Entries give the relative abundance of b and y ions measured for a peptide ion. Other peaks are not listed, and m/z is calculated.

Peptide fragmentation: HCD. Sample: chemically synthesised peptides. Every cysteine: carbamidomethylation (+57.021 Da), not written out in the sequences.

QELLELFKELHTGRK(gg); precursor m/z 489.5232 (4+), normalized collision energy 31
[261.156] 31 <y1>
[288.167] 12 <y4^2+>
[356.696] 18 <y5^2+>
[410.563] 11 <y9^3+>
[413.238] 28 <y6^2+>
[448.258] 36 <y10^3+>
[474.278] 28 <y3>
[477.759] 14 <y7^2+>
[484.277] 8 <b4>
[491.272] 52 <y11^3+>
[528.967] 100 <y12^3+>
[541.807] 68 <y8^2+>
[565.646] 13 <b14^3+>
[566.661] 59 <y13^3+>
[575.326] 73 <y4>
[615.341] 94 <y9^2+>
[671.883] 75 <y10^2+>
[712.385] 27 <y5>
[736.404] 89 <y11^2+>
[792.946] 50 <y12^2+>
[825.469] 13 <y6>
[954.512] 13 <y7>

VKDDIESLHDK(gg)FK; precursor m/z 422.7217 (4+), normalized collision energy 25
[147.113] 7 <y1>
[228.171] 6 <b2>
[229.616] 25 <b4^2+>
[294.181] 5 <y2>
[330.179] 2 <y7^3+>
[343.198] 3 <b3>
[350.679] 4 <b6^2+>
[394.706] 46 <y5^2+>
[451.248] 16 <y6^2+>
[458.225] 77 <b4>
[494.764] 85 <y7^2+>
[519.267] 4 <b9^2+>
[530.270] 44 <y12^3+>
[536.319] 12 <y3>
[559.285] 100 <y8^2+>
[571.309] 22 <b5>
[615.828] 6 <y9^2+>
[651.346] 26 <y4>
[730.854] 7 <y11^2+>
[788.405] 19 <y5>
[988.521] 2 <y7>

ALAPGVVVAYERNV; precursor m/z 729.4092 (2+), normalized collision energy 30
[118.086] 2 <y1>
[185.128] 50 <b2>
[256.166] 20 <b3>
[353.218] 44 <b4>
[388.230] 7 <y3>
[410.240] 3 <b5>
[509.308] 13 <b6>
[517.273] 10 <y4>
[601.830] 100 <y11^2+>
[608.377] 6 <b7>
[637.349] 22 <y12^2+>
[680.336] 38 <y5>
[751.373] 70 <y6>
[778.482] 2 <b9>
[850.442] 85 <y7>
[949.510] 80 <y8>
[1048.579] 15 <y9>
[1105.600] 23 <y10>
[1202.653] 63 <y11>
[1273.690] 8 <y12>

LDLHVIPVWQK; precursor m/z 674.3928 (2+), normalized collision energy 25
[147.113] 17 <y1>
[229.118] 5 <b2>
[275.171] 16 <y2>
[342.202] 2 <b3>
[394.737] 2 <b7^2+>
[461.251] 23 <y3>
[479.261] 44 <b4>
[503.795] 69 <y8^2+>
[537.311] 3 <b9^2+>
[560.337] 100 <y9^2+>
[578.330] 68 <b5>
[601.340] 3 <b10^2+>
[617.851] 14 <y10^2+>
[657.372] 87 <y5>
[691.414] 64 <b6>
[770.456] 59 <y6>
[788.466] 2 <b7>
[869.524] 46 <y7>
[887.535] 18 <b8>
[1006.583] 8 <y8>
[1073.614] 10 <b9>
[1119.667] 1 <y9>
[1201.673] 8 <b10>

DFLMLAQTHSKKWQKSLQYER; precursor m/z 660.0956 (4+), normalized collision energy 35
[175.119] 27 <y1>
[263.103] 100 <b2>
[304.162] 2 <y2>
[376.187] 32 <b3>
[462.251] 5 <y7^2+>
[467.225] 5 <y3>
[507.227] 2 <b4>
[573.309] 5 <y13^3+>
[595.283] 7 <y4>
[606.992] 7 <y14^3+>
[619.320] 7 <y9^2+>
[620.311] 2 <b5>
[644.005] 12 <b16^3+>
[649.678] 5 <y15^3+>
[673.357] 34 <y16^3+>
[683.367] 5 <y10^2+>
[708.367] 10 <y5>
[711.052] 37 <y17^3+>
[747.415] 2 <y11^2+>
[754.732] 32 <y18^3+>
[790.931] 12 <y12^2+>
[792.427] 17 <y19^3+>
[795.400] 27 <y6>
[859.460] 15 <y13^2+>
[909.984] 15 <y14^2+>
[923.495] 12 <y7>
[965.504] 7 <b16^2+>
[974.013] 5 <y15^2+>
[1009.532] 15 <y16^2+>
[1051.553] 5 <y8>
[1066.074] 7 <y17^2+>